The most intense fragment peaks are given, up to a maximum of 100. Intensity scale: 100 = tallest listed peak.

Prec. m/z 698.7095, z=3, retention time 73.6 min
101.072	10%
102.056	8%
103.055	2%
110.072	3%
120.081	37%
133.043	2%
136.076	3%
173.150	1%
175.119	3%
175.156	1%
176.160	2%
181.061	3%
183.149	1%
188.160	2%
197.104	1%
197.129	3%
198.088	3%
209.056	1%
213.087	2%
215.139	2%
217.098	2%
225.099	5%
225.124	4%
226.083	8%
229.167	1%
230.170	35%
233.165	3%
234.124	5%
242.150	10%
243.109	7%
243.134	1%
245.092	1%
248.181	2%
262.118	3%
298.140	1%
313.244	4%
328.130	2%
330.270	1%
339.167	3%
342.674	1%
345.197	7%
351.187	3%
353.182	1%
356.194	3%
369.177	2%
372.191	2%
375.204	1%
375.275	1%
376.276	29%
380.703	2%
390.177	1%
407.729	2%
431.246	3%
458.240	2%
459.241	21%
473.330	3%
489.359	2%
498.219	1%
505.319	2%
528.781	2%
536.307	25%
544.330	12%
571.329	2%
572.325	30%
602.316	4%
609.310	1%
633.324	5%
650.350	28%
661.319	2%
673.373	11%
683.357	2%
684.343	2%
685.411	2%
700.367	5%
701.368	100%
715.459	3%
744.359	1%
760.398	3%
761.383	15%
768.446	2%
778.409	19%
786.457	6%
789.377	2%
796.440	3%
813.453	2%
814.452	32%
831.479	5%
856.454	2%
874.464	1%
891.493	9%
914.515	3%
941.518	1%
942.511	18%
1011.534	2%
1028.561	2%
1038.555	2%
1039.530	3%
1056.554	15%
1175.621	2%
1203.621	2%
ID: (+229.16)-DNLELQNFLQNC(+57.02)K(+229.16) (0.99)
Modifications: a TMT 6/10/11-plex tag on the N-terminus, carbamidomethylation on C12 and a TMT 6/10/11-plex tag on K13; Elemental formula: C85[13C]8H150N22[15N]2O28S; Explained intensity: 81%; Bond coverage: 12 of 12; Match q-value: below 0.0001; Organism: Mus musculus
Annotation: Q immonium (101.072) | E immonium (102.056) | F immonium (120.081) | C(cam) immonium (133.043) | internal LE-CO (215.139) | internal LE-H2O (225.124) | tag ion (230.170) | internal NF-CO (234.124) | internal LQ (242.150) | internal QN (243.109) | internal LE (243.134) | internal NF (262.118) | b1 (345.197) | internal LQN (356.194) | internal NFL (375.204) | y1 (376.276) | internal QNF (390.177) | a2 (431.246) | b2 (459.241) | y2 (536.307) | a3 (544.330) | b3 (572.325) | y3-NH3 (633.324) | y3 (650.350) | a4 (673.373) | b4-H2O (683.357) | b4-NH3 (684.343) | b4 (701.368) | y4-H2O (760.398) | y4-NH3 (761.383) | y4 (778.409) | a5 (786.457) | b5-H2O (796.440) | b5 (814.452) | y5-NH3 (874.464) | y5 (891.493) | a6 (914.515) | b6 (942.511) | a7 (1028.561) | y6 (1038.555) | b7-NH3 (1039.530) | b7 (1056.554) | a8 (1175.621) | b8 (1203.621)

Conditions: The sample was sourced from Mus musculus. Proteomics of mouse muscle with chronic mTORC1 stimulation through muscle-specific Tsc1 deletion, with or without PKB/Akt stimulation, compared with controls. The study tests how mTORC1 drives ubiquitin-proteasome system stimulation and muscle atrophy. Recorded for this sample: material: skeletal muscle. Digest: trypsin. Instrument: Q Exactive HF.